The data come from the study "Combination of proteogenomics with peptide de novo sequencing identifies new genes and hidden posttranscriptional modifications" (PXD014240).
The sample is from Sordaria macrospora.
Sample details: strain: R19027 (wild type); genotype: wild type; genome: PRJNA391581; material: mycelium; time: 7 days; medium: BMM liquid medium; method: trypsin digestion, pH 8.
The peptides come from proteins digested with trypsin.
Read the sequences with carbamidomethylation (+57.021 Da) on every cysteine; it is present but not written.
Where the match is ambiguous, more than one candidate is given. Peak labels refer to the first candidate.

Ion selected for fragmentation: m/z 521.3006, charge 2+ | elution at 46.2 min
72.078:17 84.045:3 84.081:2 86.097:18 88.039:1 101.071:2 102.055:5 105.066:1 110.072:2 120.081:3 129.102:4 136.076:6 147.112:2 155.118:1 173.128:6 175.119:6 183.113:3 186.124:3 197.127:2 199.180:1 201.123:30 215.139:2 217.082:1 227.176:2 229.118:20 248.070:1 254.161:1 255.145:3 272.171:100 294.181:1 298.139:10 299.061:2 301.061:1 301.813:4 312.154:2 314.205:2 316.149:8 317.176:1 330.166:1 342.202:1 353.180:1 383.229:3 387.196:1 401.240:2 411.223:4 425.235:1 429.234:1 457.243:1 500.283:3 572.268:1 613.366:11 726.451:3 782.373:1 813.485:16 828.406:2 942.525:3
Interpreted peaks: 175.119 y1 +R, 272.171 y2 +P, 387.196 y3 +D, 500.283 y4 +L, 613.366 y5 +L, 726.451 y6 +I, 813.485 y7 +S, 942.525 y8 +E, 229.118 b2 +VE, 316.149 b3 +S, 429.234 b4 +I, 254.161 y2-H2O, 255.145 y2-NH3, 298.139 b3-H2O, 411.223 b4-H2O, 201.123 a2, 401.240 a4, 199.180 IL-CO internal, 217.082 ES internal, 227.176 IL internal, 312.154 ESI-H2O internal, 314.205 SIL internal, 330.166 ESI internal, 342.202 LLD internal, 84.045 immonium E-H2O, 86.097 immonium L/I, 88.039 immonium D, 102.055 immonium E
Peptide: VESILLDPR (confidence 0.99)
Error: +0.0 ppm; Share of listed intensity explained: 77%; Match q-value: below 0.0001; Protein's organism: Sordaria macrospora; Residues whose order the peaks leave open: none